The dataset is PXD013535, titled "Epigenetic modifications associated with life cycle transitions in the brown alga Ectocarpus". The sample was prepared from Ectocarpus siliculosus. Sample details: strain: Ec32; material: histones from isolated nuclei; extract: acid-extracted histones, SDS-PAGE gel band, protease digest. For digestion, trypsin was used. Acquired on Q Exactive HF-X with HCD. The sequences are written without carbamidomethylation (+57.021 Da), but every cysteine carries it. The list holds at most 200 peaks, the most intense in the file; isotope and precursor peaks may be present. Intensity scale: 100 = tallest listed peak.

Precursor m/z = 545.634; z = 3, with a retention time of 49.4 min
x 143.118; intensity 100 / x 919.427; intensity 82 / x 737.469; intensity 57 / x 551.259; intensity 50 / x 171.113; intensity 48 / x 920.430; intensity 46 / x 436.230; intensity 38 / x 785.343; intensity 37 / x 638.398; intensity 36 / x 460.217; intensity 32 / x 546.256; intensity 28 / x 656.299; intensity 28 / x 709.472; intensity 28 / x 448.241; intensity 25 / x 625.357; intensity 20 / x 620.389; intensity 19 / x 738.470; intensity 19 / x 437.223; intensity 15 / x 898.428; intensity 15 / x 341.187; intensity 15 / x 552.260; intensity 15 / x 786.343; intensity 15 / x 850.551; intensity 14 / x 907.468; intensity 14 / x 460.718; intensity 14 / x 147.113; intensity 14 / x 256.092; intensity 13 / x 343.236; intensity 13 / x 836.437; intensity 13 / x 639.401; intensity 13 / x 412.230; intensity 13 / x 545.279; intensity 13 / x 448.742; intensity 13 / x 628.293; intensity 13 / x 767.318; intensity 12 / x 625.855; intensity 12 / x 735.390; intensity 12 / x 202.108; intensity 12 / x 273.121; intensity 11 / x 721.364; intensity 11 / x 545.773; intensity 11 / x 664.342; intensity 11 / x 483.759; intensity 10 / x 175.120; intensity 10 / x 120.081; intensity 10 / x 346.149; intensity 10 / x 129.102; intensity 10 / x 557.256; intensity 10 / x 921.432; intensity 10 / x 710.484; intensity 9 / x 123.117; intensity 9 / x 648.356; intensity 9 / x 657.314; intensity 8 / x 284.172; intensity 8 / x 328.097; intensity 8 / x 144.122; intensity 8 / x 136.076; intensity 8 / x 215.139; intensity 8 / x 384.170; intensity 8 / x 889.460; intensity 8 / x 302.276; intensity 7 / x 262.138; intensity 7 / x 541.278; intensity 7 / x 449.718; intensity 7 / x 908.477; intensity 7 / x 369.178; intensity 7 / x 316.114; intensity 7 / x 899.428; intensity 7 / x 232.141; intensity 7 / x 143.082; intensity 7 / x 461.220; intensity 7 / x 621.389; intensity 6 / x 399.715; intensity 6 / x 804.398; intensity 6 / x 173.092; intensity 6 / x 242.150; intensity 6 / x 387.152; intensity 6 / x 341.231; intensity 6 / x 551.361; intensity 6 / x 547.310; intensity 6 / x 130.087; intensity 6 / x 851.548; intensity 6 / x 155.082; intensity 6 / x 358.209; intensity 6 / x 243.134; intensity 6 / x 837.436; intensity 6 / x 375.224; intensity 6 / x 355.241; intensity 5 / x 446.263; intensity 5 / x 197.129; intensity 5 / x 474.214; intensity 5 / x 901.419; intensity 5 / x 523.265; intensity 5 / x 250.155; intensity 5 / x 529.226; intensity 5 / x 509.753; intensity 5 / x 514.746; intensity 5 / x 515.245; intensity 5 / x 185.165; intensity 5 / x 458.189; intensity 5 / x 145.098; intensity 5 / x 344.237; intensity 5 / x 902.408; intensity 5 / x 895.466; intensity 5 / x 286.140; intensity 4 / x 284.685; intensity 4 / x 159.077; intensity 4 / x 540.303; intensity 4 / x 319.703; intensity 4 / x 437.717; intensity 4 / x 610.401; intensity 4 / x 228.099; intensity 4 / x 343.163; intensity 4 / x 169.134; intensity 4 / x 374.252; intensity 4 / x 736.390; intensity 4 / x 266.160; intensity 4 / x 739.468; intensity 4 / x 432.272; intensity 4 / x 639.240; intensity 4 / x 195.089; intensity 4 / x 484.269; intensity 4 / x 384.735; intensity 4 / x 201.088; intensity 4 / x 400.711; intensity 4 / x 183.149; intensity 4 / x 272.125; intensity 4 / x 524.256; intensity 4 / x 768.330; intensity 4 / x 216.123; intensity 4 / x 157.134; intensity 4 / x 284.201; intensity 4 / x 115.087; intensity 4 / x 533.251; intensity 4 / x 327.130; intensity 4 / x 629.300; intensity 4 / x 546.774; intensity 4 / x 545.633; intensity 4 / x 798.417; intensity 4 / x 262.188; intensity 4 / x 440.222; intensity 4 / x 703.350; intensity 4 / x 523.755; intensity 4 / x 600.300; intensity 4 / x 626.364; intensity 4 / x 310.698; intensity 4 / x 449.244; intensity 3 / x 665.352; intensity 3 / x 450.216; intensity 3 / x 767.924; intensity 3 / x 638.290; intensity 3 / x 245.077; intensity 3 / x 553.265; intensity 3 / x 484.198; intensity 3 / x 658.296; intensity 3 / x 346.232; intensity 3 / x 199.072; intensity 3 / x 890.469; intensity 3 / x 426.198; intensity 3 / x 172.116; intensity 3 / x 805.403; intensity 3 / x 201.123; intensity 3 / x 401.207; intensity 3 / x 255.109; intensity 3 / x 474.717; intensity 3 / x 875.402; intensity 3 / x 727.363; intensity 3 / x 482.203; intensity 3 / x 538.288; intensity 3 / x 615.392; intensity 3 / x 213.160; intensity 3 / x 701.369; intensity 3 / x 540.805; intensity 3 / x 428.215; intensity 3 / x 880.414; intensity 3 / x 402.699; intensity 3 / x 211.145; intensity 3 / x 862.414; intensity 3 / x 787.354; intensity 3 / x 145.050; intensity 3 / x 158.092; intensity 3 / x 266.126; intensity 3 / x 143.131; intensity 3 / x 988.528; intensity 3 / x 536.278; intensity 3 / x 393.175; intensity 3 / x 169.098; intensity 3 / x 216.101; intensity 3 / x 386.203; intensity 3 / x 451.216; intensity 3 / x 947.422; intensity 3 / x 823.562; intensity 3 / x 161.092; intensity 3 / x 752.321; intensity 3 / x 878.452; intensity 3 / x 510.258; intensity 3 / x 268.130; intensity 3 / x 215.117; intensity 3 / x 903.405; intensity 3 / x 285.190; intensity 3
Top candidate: ALRPLSVLEDEAGHK (confidence 99%)
Monoisotopic mass: 1633.8788 Da | From protein: Thioredoxin domain-containing protein (Esi_0021_0053, D7FR43) | Protein positions: 39-53 | Protein's organism: Ectocarpus siliculosus | Neutral mass: 1633.880 Da | Residues whose order the peaks leave open: A1-R3, P4-L5, A12-G13
Peak identities:
  147.113 y1
  284.172 y2
  412.230 y4
  541.278 y5
  656.299 y6
  785.343 y7
  393.175 y7^2+
  898.428 y8
  449.718 y8^2+
  341.231 b3
  551.361 b5
  638.398 b6
  319.703 b6^2+
  737.469 b7
  850.551 b8
  129.102 y1-18
  130.087 y1-17
  266.160 y2-18
  523.265 y5-18
  262.138 y5-18^2+
  638.290 y6-18
  384.170 y7-18^2+
  880.414 y8-18
  620.389 b6-18
  310.698 b6-18^2+
  157.134 a2
  610.401 a6
  709.472 a7
  545.633 p^3+
  266.126 internal AGH
  316.114 internal DEA
  450.216 y8^2+ isotope
  621.389 b6-18 isotope
  639.401 b6 isotope
  738.470 b7 isotope
  739.468 b7 2nd isotope
  786.343 y7 isotope
  851.548 b8 isotope
  899.428 y8 isotope